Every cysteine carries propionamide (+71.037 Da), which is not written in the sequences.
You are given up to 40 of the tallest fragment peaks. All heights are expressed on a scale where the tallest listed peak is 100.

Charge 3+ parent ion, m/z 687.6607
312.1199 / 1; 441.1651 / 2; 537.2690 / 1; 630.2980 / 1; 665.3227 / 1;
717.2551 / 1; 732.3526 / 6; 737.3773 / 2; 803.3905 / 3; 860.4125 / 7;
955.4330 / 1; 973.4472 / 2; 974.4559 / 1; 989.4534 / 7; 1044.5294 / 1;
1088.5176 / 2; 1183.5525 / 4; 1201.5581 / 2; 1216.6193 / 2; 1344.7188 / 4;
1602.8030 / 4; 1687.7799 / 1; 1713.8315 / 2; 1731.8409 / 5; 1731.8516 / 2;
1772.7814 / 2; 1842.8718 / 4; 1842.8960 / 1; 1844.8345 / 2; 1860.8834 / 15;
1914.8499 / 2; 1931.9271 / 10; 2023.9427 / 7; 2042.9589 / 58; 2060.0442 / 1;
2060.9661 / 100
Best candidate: EAEEEEKKVEGAGEEQAAK
Conf.: near certain
Cleavages seen: 14 of 18 | Protein: Neurofilament light polypeptide (NEFL, P07196) | Organism: Homo sapiens | Measured neutral mass: 2059.960 Da | Order not shown by the fragments: G13-Q16
Assignments:
m/z 2060.9661: prec
m/z 1860.8834: y17
m/z 1931.9271: y18
m/z 860.4125: y9
m/z 989.4534: y10
m/z 732.3526: y7
m/z 1731.8409: y16
m/z 1602.8030: y15
m/z 1842.8718: y17-H2O
m/z 1183.5525: b10-H2O
m/z 1344.7188: y13
m/z 803.3905: y8
m/z 1201.5581: b10
m/z 1713.8315: y16-H2O
m/z 1914.8499: b18
m/z 737.3773: y14++
m/z 973.4472: b8
m/z 1088.5176: y11
m/z 441.1651: b4-H2O
m/z 1772.7814: b16
m/z 1216.6193: y12
m/z 955.4330: b8-H2O
m/z 312.1199: b3-H2O
m/z 717.2551: b6
m/z 974.4559: b8 isotope

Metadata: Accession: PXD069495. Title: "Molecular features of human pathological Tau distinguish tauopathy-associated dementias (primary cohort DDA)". Taxon: Homo sapiens. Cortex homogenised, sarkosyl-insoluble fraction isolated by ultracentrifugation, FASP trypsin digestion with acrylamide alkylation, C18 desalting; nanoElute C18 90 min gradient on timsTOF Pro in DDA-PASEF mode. Digested with trypsin. Instrument = timsTOF Pro.